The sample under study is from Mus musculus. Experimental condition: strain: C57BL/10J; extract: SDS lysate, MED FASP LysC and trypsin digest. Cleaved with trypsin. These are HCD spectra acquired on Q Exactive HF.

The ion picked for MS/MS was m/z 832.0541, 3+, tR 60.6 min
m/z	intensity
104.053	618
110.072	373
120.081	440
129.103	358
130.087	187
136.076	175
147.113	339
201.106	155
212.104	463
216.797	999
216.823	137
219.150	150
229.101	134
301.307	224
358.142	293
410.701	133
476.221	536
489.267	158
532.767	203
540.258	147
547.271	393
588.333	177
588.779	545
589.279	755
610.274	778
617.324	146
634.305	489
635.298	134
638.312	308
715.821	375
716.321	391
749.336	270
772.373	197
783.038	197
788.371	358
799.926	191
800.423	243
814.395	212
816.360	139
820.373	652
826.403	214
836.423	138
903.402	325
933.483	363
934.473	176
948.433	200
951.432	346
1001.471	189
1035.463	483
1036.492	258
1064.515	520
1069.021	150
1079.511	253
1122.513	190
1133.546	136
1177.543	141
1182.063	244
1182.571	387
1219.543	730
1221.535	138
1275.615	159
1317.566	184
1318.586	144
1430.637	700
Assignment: MPETNQLHLPNPSSQADSPSSEK
Certainty: near certain, 99%
PTMs: none
Precursor error: -1.5 ppm
Matched intensity: 61%
Backbone bonds with an ion: 14 of 22
Protein match: LIM and calponin homology domains-containing protein 1 (Limch1, Q3UH68)
Location: 734-756
Organism: Mus musculus
Ions assigned:
ion	m/z
imm M	104.05
imm H	110.07
y1-H2O	129.10
y1-NH3	130.09
y1	147.11
a2	201.11
int(PN)	212.10
b2	229.10
b3	358.14
b8++	476.22
b9++	532.77
y5	547.27
y12++	610.27
y6	634.31
b11++	638.31
y14++	715.82
y14++ isotope	716.32
y7	749.34
y15++	772.37
y22+++	788.37
y8	820.37
y9	948.43
b8	951.43
y10	1035.46
b9	1064.52
y20++	1069.02
y11	1122.51
y21++	1133.55
y22++	1182.06
y22++ isotope	1182.57
y12	1219.54
b11	1275.62
y14	1430.64